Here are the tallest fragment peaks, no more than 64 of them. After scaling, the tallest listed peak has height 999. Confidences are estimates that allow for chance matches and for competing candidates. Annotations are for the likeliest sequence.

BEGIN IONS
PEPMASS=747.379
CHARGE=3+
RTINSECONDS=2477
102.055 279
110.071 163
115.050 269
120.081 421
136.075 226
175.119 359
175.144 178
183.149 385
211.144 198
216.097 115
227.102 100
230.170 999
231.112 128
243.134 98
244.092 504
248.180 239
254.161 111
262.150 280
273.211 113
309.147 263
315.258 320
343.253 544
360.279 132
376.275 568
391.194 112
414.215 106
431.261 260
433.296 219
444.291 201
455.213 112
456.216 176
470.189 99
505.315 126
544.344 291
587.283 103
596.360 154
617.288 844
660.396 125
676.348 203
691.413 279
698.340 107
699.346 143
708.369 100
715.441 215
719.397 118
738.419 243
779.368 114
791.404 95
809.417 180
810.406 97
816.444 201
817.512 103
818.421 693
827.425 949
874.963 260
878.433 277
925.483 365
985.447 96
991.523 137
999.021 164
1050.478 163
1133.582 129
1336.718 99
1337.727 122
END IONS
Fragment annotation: 827.425: y7, 617.288: y5, 818.421: y14++, 244.092: b3, 120.081: immonium F, 175.119: y1, 262.150: y2, 102.055: immonium E, 115.050: b2, 309.147: y5++, 874.963: y15++, 809.417: y7-H2O, 999.021: y17++, 216.097: a3, 391.194: y3, 455.213: int PDEL, 698.340: b13-H2O++, 414.215: y7++, 587.283: b6-H2O, 708.369: int PRPDEL, 810.406: y7-NH3
Call: GGEFTLPRPDELTPLPEESR (prob. 90%)
Cleavages seen: 9 of 19
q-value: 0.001
Observed mass: 2239.115 Da
Residues whose order the peaks leave open: F4-T5, P7-T13, P14-L15, P16-E17

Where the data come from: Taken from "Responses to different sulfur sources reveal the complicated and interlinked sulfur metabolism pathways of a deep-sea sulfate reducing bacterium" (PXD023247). The origin of the sample is Oceanidesulfovibrio marinus. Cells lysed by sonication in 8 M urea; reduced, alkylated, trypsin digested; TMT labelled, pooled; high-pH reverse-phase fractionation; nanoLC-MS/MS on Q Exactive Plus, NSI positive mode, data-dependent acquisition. Sample details: run type: fraction series; strain: CS1; material: cells. The proteins had been digested by trypsin. Run on Q Exactive Plus, fragmented with HCD.